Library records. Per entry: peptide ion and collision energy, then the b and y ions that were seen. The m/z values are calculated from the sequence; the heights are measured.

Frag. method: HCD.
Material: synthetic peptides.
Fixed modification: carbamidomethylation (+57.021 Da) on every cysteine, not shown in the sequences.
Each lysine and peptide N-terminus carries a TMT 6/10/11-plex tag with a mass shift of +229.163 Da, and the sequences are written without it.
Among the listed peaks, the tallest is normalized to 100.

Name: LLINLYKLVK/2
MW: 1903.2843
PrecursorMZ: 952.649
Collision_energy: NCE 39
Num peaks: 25
343.254 99 b1
376.276 77 y1
456.338 100 b2
475.344 29 y2
554.878 6 y5 2+
569.422 49 b3
588.428 26 y3
658.939 27 b7 2+
668.442 9 y7 2+
683.465 48 b4
715.481 29 b8 2+
724.984 6 y8 2+
765.015 21 b9 2+
781.526 17 y9 2+
796.549 24 b5
945.686 25 y4
959.613 16 b6
1108.749 20 y5
1221.833 15 y6
1316.871 15 b7
1335.876 23 y7
1429.955 11 b8
1448.960 11 y8
1529.023 9 b9
1562.045 6 y9

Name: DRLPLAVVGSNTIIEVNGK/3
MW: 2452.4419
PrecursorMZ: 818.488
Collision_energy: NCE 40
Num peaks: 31
251.153 4 b2 2+
345.197 11 b1
356.221 3 b4 2+
376.276 54 y1
412.763 10 b5 2+
433.297 55 y2
448.282 38 b6 2+
497.816 46 b7 2+
501.298 10 b2
547.340 100 y3
575.861 35 b9 2+
614.382 6 b3
619.377 26 b10 2+
646.409 49 y4
676.398 53 b11 2+
726.922 40 b12 2+
775.451 50 y5
783.464 9 b13 2+
824.519 6 b5
840.006 3 b14 2+
888.535 51 y6
895.556 24 b6
904.528 5 b15 2+
994.625 25 b7
1001.619 8 y7
1093.693 11 b8
1102.667 4 y8
1150.715 11 b9
1237.747 5 b10
1351.790 8 b11
1452.837 4 b12

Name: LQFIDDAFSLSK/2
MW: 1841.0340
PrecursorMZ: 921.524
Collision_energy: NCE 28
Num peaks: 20
343.254 57 b1
376.276 34 y1
463.308 35 y2
471.313 44 b2
576.392 25 y3
618.381 42 b3
663.424 36 y4
731.465 32 b4
810.492 29 y5
846.492 78 b5
881.529 100 y6
961.519 96 b6
996.556 70 y7
1032.556 21 b7
1111.583 42 y8
1179.625 21 b8
1224.667 42 y9
1371.736 31 y10
1466.773 16 b11
1499.794 31 y11

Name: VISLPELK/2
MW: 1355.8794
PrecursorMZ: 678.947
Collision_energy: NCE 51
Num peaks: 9
329.239 100 b1
376.276 28 y1
442.323 51 b2
489.360 20 y2
529.355 48 b3
618.402 5 y3
642.439 5 b4
715.455 17 y4
828.539 1 y5

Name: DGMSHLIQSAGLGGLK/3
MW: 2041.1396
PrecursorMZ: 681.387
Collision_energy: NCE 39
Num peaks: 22
345.197 11 b1
376.276 19 y1
379.179 100 b5 2+
435.721 48 b6 2+
489.360 4 y2
492.263 11 b7 2+
533.259 4 b3
546.381 9 y3
556.292 8 b8 2+
599.808 3 b9 2+
603.403 28 y4
620.291 22 b4
663.837 3 b11 2+
716.487 5 y5
757.350 15 b5
773.508 15 y6
844.545 7 y7
870.434 5 b6
931.577 9 y8
983.518 3 b7
1059.636 5 y9
1172.720 2 y10